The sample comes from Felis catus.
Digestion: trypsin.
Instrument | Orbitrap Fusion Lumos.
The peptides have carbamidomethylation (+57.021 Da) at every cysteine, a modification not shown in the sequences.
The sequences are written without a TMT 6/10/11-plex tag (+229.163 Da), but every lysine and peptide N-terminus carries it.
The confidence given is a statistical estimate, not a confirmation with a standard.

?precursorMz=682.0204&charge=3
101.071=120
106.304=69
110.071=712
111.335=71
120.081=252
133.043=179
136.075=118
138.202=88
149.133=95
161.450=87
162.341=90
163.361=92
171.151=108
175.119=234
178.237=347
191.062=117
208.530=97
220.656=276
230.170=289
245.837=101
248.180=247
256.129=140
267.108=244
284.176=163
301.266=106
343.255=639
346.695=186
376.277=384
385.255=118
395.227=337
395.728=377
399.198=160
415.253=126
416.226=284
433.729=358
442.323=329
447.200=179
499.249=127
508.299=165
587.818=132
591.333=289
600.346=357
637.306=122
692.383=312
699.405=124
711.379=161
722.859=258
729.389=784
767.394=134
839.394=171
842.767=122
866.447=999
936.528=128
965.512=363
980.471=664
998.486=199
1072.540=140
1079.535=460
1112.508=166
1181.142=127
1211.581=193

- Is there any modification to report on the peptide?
  No, nothing to report.

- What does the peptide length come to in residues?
  It contains 16 residues.

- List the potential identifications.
  - DVFTCQVVHEALPGSR (firm, 99%)

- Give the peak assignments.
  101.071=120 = Q immonium
106.304=69 = ?
110.071=712 = H immonium
111.335=71 = ?
120.081=252 = F immonium
133.043=179 = C(cam) immonium
136.075=118 = ?
138.202=88 = ?
149.133=95 = ?
161.450=87 = ?
162.341=90 = ?
163.361=92 = ?
171.151=108 = ?
175.119=234 = y1
178.237=347 = ?
191.062=117 = ?
208.530=97 = ?
220.656=276 = ?
230.170=289 = whole tag
245.837=101 = ?
248.180=247 = ?
256.129=140 = ?
267.108=244 = int(HE)
284.176=163 = ?
301.266=106 = ?
343.255=639 = ?
346.695=186 = ?
376.277=384 = ?
385.255=118 = ?
395.227=337 = ?
395.728=377 = ?
399.198=160 = y4-NH3
415.253=126 = ?
416.226=284 = y4
433.729=358 = y8++
442.323=329 = ?
447.200=179 = ?
499.249=127 = ?
508.299=165 = ?
587.818=132 = y11-H2O++
591.333=289 = b3
600.346=357 = y6
637.306=122 = ?
692.383=312 = b4
699.405=124 = ?
711.379=161 = y7-H2O
722.859=258 = b10++
729.389=784 = y7
767.394=134 = ?
839.394=171 = ?
842.767=122 = ?
866.447=999 = y8
936.528=128 = ?
965.512=363 = y9
980.471=664 = b6
998.486=199 = ?
1072.540=140 = ?
1079.535=460 = b7
1112.508=166 = ?
1181.142=127 = ?
1211.581=193 = ?